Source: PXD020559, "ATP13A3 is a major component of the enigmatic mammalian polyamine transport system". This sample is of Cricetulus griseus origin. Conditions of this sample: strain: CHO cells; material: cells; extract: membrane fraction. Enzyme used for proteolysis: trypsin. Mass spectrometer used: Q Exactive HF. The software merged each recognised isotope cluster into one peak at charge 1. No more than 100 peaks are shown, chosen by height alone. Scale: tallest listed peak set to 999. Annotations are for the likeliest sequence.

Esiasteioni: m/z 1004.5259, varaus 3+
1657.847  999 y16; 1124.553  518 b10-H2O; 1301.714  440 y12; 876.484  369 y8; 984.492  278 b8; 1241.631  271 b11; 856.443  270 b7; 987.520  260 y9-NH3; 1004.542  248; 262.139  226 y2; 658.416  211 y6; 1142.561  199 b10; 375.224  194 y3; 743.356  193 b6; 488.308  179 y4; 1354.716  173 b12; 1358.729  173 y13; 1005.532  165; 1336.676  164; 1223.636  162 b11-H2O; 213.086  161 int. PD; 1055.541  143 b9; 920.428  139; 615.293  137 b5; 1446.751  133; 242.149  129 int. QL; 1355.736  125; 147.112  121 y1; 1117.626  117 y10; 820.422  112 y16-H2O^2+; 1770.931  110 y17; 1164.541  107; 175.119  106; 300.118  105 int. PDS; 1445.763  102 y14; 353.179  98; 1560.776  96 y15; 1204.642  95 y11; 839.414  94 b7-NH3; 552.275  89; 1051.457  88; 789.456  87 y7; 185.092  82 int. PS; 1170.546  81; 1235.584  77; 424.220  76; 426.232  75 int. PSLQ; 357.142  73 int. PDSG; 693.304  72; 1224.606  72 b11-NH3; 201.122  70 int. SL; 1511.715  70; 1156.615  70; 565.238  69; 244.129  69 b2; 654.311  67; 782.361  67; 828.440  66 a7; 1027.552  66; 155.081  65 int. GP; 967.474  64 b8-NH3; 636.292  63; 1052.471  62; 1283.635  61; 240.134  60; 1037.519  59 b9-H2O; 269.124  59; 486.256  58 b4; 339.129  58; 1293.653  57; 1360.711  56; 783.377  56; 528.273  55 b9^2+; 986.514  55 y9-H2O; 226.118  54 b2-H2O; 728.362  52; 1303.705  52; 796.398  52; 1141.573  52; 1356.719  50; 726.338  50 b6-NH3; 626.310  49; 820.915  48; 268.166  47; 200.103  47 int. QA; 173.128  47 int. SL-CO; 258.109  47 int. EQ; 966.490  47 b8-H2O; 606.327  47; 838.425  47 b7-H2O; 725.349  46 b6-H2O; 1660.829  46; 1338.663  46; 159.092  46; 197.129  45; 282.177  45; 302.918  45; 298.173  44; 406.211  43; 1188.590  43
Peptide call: KDELEQLQASVLPDSGPSLQSMGLLLDK (confidence 99%)
PTMs: none
Calculated monoisotopic mass: 3010.5533 Da
Intensity explained: 69%
Bonds covered: 23 of 27
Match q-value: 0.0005
Observed mass: 3010.556 Da
Order taken from the database: K1-D2, E3-L4, L19-Q20, G23-L24